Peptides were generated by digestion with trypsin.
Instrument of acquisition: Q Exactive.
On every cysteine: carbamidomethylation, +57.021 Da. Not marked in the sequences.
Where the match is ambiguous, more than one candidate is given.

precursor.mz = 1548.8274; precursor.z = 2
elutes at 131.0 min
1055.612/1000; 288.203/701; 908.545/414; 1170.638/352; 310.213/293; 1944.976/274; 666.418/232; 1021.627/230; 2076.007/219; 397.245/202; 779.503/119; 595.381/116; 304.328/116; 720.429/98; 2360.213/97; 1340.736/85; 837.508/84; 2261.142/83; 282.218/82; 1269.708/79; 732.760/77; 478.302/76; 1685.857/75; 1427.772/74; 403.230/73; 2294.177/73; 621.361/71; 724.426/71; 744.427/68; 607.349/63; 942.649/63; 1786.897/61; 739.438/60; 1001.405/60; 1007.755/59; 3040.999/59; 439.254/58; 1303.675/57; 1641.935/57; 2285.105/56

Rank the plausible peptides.
EIPVISVVAIMGTTEESAVDPLTEVLN(deam)IR [confident]

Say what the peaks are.
288.203 [y2+], 310.213 [internal IPV], 397.245 [internal PVIS], 403.230 [y3+], 439.254 [b4+], 595.381 [internal PVISVV], 621.361 [b6-H2O+], 720.429 [b7-H2O+], 744.427 [y6+], 837.508 [b8+], 908.545 [b9+], 1021.627 [b10+], 1055.612 [y9+], 1170.638 [y10+], 1269.708 [y11+], 1340.736 [y12+], 1427.772 [y13+], 1685.857 [y15+], 1786.897 [y16+], 1944.976 [y18+], 2076.007 [y19+]

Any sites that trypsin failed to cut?
Zero missed sites.

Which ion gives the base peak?
The ion at m/z 1055.612 is y9+, corresponding to the last 9 residues (PLTEVLNIR), charge 1+.